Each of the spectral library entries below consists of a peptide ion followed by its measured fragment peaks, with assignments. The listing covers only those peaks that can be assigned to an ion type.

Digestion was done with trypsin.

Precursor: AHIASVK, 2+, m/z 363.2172
mz: 110.074 i: 9.2 annotation: Imm-H
mz: 130.087 i: 9.2 annotation: y1-NH3
mz: 181.106 i: 15.7 annotation: a2
mz: 209.099 i: 100.0 annotation: b2
mz: 246.180 i: 8.6 annotation: y2
mz: 322.192 i: 23.8 annotation: b3
mz: 333.208 i: 16.1 annotation: y3
mz: 393.220 i: 14.4 annotation: b4
mz: 404.252 i: 33.4 annotation: y4
mz: 462.247 i: 17.1 annotation: b5-H2O
mz: 480.262 i: 13.1 annotation: b5
mz: 517.338 i: 67.5 annotation: y5
mz: 561.308 i: 24.2 annotation: b6-H2O
mz: 654.398 i: 30.4 annotation: y6
Confidence: 0.98